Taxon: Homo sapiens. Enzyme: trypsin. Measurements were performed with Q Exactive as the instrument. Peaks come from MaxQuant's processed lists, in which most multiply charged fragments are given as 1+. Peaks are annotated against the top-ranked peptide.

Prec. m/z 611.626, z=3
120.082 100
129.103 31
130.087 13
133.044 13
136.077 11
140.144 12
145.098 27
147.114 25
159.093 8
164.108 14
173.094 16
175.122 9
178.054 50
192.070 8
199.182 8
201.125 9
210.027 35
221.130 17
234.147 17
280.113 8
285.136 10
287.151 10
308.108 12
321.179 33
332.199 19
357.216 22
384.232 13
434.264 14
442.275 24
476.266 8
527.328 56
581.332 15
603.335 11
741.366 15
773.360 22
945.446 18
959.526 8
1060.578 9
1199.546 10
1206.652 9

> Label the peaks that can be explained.
* 147.114 = y1 +K
* 234.147 = y2 +S
* 321.179 = y3 +S
* 434.264 = y4 +L
* 581.332 = y5 +F
* 741.366 = y6 +C[Carbamidomethyl]
* 173.094 = b2 +AT
* 476.266 = b4 +FR
* 945.446 = b8
* 129.103 = y1-H2O
* 130.087 = y1-NH3
* 145.098 = a2
* 120.082 = imm F
* 133.044 = imm C(cam)

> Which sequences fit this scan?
{"ATFRPQEDFC[Carbamidomethyl]FLSSK": "secure"}

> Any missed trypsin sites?
Missed cleavages: none.

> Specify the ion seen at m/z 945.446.
m/z 945.446: b8, the first 8 residues (ATFRPQED), charge 1+.